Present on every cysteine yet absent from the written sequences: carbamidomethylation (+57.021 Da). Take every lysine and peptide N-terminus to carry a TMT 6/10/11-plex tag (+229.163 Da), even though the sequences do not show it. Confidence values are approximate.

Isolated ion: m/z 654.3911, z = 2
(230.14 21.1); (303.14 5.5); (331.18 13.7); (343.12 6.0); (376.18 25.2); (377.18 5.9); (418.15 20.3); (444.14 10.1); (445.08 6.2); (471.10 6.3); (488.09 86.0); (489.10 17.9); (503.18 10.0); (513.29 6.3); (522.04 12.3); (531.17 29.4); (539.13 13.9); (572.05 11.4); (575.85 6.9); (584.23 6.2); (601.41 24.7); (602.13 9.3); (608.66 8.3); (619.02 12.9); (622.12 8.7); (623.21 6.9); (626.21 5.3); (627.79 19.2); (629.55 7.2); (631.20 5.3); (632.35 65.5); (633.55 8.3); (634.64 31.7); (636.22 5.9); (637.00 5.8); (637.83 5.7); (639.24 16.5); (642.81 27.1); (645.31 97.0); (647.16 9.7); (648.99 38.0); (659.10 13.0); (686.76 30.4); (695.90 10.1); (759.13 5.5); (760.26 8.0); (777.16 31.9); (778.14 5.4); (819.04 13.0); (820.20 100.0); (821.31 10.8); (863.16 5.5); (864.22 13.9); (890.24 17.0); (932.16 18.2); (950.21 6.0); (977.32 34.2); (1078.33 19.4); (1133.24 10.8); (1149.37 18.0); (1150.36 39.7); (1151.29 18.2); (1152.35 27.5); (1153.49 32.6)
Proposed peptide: TSIQCLK (confident, 99%)
Molecular formula: C51[13C]8H104N12[15N]2O16S | Mass error: -0.6 ppm | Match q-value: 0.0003 | From protein: Protein DOP1B (Dop1b, Q3UHQ6) | Position in protein: 1009-1015 | Precursor neutral mass: 1306.768 Da | Residues whose order the peaks leave open: none
Annotation:
| m/z | ion |
|---|---|
| 303.14 | a1 |
| 331.18 | b1 |
| 376.18 | y1 |
| 377.18 | y1 isotope |
| 418.15 | b2 |
| 471.10 | y2-H2O |
| 503.18 | a3 |
| 513.29 | b3-H2O |
| 531.17 | b3 |
| 645.31 | precursor-H2O++ |
| 648.99 | y3 |
| 659.10 | b4 |
| 759.13 | y4-H2O |
| 760.26 | y4-NH3 |
| 777.16 | y4 |
| 778.14 | y4 isotope |
| 819.04 | b5 |
| 890.24 | y5 |
| 932.16 | b6 |
| 977.32 | y6 |

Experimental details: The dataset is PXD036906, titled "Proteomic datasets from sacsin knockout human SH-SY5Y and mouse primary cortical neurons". Sampled organism(s): Mus musculus. For digestion, trypsin was used. Note that fragmentation was by CID. Fragments were measured at unit resolution, so match them within 0.5 m/z.